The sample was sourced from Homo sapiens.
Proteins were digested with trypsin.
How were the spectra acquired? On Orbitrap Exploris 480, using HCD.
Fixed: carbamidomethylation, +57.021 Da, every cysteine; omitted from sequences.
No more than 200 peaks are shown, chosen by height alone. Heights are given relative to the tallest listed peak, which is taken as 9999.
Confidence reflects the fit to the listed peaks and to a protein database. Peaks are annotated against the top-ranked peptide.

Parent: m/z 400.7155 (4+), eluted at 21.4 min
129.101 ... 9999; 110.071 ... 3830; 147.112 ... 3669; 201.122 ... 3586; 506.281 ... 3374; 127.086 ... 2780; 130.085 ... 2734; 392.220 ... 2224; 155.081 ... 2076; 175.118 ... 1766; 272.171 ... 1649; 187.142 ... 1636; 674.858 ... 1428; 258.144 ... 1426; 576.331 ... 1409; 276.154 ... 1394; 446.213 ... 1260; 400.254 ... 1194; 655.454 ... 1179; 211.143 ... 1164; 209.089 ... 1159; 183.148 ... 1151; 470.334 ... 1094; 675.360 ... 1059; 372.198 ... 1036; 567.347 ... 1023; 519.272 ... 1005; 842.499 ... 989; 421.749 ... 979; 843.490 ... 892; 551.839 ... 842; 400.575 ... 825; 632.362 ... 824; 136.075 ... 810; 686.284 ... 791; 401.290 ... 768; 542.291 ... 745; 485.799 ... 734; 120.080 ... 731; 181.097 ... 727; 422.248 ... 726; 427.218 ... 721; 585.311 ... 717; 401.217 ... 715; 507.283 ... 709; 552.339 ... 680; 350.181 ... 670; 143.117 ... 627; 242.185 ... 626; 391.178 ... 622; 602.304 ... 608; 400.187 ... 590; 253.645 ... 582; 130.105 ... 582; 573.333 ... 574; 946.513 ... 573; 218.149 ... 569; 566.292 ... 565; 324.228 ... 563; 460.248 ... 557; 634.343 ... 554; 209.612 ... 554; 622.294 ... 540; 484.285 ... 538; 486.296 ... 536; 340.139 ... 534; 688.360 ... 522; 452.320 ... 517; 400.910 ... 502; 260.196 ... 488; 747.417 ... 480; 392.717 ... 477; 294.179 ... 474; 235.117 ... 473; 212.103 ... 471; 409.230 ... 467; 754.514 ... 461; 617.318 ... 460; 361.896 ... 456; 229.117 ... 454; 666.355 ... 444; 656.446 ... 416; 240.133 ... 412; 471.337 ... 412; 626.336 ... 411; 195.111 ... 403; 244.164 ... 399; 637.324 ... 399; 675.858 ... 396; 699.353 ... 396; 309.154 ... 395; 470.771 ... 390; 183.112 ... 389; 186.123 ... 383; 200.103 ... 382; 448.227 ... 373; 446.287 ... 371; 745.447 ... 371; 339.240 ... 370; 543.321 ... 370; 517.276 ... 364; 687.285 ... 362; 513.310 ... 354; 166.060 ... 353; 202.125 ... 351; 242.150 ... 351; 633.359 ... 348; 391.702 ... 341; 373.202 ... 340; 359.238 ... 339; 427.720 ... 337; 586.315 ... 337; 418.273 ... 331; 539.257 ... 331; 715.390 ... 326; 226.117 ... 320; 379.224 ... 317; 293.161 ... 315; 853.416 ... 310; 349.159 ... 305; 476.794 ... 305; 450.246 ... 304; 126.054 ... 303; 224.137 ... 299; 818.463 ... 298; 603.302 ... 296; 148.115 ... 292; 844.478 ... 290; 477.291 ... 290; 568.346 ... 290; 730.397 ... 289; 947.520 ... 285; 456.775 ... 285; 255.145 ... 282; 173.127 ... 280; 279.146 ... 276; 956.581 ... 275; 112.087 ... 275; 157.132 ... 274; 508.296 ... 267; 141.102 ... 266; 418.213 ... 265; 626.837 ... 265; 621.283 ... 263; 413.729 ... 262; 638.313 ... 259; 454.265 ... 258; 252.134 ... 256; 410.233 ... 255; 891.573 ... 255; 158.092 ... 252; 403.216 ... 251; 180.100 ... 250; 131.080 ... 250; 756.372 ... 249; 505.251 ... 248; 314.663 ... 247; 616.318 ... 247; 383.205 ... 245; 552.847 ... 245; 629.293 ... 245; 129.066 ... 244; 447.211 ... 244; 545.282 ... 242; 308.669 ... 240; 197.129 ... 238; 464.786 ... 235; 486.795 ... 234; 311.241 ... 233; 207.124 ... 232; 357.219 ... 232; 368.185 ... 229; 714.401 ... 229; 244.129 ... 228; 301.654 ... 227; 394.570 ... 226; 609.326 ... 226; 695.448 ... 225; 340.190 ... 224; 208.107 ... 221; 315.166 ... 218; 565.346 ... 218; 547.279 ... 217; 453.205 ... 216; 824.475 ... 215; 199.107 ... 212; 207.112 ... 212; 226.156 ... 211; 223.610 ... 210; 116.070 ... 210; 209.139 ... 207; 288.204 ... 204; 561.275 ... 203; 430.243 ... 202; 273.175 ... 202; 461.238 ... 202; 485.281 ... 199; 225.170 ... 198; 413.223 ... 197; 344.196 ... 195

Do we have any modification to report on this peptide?
No modifications to list.

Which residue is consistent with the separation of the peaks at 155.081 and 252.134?
The match is proline (P): gap 97.053, residue mass 97.053.

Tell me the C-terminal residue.
Arginine (R)

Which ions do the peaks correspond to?
y1 +R: 175.118
y2 +P: 272.171
y3 +H: 409.230
y4 +P: 506.281
y4++: 253.645
y5 +Q: 634.343
y6 +L: 747.417
y7 +A: 818.463
y9 +GA: 946.513
y10++ +H: 542.291
y12++ +PA: 626.336
y13++ +P: 674.858
y13+++: 450.246
b2 +PG: 155.081
b3 +P: 252.134
b6 +PPA: 517.276
b9++ +HGA: 391.702
b10 +A: 853.416
b10++: 427.218
y1-NH3: 158.092
y2-NH3: 255.145
y5-NH3: 617.318
y5-NH3++: 309.154
y6-NH3: 730.397
y13-NH3++: 666.355
b10-H2O++: 418.213
a2: 127.086
a3: 224.137
internal-GAA: 200.103
internal-PAHGAA: 505.251
imm H: 110.071
imm R-NH3: 112.087
y2 M+1: 273.175
y3 M+1: 410.233
b10++ M+1: 427.720
y4 M+1: 507.283
y12++ M+1: 626.837
y13++ M+1: 675.360
y13++ M+2: 675.858
y9 M+1: 947.520

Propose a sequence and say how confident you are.
PGPPPAHGAALQPHPR, confident

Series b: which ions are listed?
b2, b3, b6, b9 and b10.

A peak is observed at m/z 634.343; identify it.
The identity of the m/z 634.343 peak is y5: the last 5 residues (QPHPR), charge 1+.

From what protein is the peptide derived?
Thyroid receptor-interacting protein 6 (TRIP6, Q15654), residues 28 to 43.

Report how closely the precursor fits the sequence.
The m/z calculates to 400.7180, so the error is -6.3 ppm.